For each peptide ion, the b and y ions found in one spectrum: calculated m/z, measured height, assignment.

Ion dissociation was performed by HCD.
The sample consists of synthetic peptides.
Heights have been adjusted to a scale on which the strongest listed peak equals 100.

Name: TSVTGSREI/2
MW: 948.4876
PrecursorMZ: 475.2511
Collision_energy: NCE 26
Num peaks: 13
189.087 26 b2
288.155 6 b3
331.677 3 y6^2+
381.211 7 y7^2+
389.203 6 b4
409.704 1 b8^2+
417.246 1 y3
504.278 5 y4
561.299 45 y5
662.347 100 y6
761.415 41 y7
818.400 1 b8
848.447 7 y8

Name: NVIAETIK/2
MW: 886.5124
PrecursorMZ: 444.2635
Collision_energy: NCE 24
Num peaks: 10
147.113 2 y1
214.119 33 b2
260.197 2 y2
327.203 5 b3
337.708 3 y6^2+
361.245 4 y3
490.287 4 y4
561.324 32 y5
674.408 100 y6
773.477 2 y7

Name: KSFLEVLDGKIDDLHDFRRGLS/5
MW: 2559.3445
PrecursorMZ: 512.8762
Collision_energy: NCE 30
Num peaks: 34
106.050 13 y1
110.071 8 imm(H)
216.134 2 b2
219.134 3 y2
303.168 2 b5^2+
329.842 2 y8^3+
363.203 11 b3
367.537 15 y9^3+
368.217 37 y6^2+
373.213 2 b10^3+
425.730 2 y7^2+
476.287 22 b4
481.916 1 y12^3+
494.260 13 y8^2+
524.615 5 y13^3+
543.622 37 y14^3+
550.802 18 y9^2+
559.316 1 b10^2+
581.964 100 y15^3+
605.329 38 b5
608.315 9 y10^2+
609.316 6 b16^3+
619.659 95 y16^3+
652.681 29 y17^3+
665.829 17 y11^2+
695.696 7 y18^3+
704.398 22 b6
722.371 28 y12^2+
730.885 4 b13^2+
733.390 6 y19^3+
786.418 2 y13^2+
814.929 10 y14^2+
872.442 8 y15^2+
928.984 3 y16^2+

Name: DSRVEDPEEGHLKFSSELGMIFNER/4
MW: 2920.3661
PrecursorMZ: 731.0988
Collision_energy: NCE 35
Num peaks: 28
175.119 40 y1
304.162 6 y2
339.682 4 y5^2+
359.167 4 b3
400.183 3 b7^2+
418.204 20 y3
458.236 2 b4
565.273 100 y4
587.278 21 b5
598.292 3 y10^2+
622.317 2 y16^3+
626.265 16 b11^2+
678.357 62 y5
682.807 11 b12^2+
702.305 84 b6
704.999 3 b19^3+
746.855 7 b13^2+
809.397 19 y6
820.389 5 b14^2+
863.905 4 b15^2+
866.419 57 y7
907.421 3 b16^2+
928.401 6 b8
971.943 8 b17^2+
979.503 9 y8
1056.995 6 b19^2+
1114.465 5 b10
1122.516 4 b20^2+

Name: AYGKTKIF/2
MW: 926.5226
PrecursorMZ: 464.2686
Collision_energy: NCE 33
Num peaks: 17
166.086 100 y1
235.108 30 b2
279.170 11 y2
292.129 4 b3
318.708 3 y5^2+
347.218 18 y6^2+
381.729 13 b7^2+
407.265 18 y3
420.224 11 b4
428.750 47 y7^2+
508.313 24 y4
521.272 16 b5
636.408 10 y5
649.367 21 b6
693.429 89 y6
762.451 19 b7
856.493 10 y7

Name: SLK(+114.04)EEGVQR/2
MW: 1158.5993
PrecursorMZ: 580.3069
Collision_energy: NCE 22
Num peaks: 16
175.119 6 y1
201.123 7 b2
303.178 12 y2
402.246 3 y3
443.261 37 b3
459.267 15 y4
480.249 100 y7^2+
536.791 7 y8^2+
572.304 13 b4
588.310 20 y5
701.346 9 b5
717.353 49 y6
758.368 2 b6
857.436 8 b7
959.490 18 y7
985.495 7 b8